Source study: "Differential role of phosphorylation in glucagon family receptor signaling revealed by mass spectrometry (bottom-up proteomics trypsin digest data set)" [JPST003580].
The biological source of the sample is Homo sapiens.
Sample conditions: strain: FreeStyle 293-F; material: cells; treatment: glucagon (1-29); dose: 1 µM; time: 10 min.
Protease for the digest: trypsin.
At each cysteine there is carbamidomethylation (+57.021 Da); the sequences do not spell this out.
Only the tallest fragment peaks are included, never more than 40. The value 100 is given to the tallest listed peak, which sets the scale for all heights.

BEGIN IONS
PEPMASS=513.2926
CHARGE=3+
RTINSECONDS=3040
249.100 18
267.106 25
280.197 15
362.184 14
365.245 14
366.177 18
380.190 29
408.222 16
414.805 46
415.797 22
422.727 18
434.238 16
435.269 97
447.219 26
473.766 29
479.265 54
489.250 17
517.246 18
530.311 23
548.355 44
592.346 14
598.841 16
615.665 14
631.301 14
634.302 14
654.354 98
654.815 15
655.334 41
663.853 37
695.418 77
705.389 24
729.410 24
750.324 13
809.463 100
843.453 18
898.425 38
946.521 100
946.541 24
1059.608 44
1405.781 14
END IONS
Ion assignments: 946.521 -> y7, 809.463 -> y6, 654.354 -> y10-18(2+), 435.269 -> y3, 695.418 -> y5, 479.265 -> b4, 548.355 -> y4, 1059.608 -> y8, 473.766 -> y7(2+), 380.190 -> internal-EHL, 267.106 -> internal-EH, 729.410 -> b6, 530.311 -> y8(2+), 366.177 -> internal-VEH, 843.453 -> b7, 249.100 -> internal-EH-18, 598.841 -> y9(2+), 592.346 -> b5, 362.184 -> internal-EHL-18
Match: LVEHLHNFILFR (prob. 99%)
Elemental formula: C74H112N20O16
Calculated mass: 1536.8565 Da
Precursor mass error: -0.4 ppm
Explained intensity: 65%
Backbone bonds with an ion: 7 of 11
From protein: ATP-binding cassette sub-family D member 3 (ABCD3, P28288)
Residues: 299-310
Species: Homo sapiens
Measured neutral mass: 1536.856 Da
Stretches of unproven order: L1-E3, L10-R12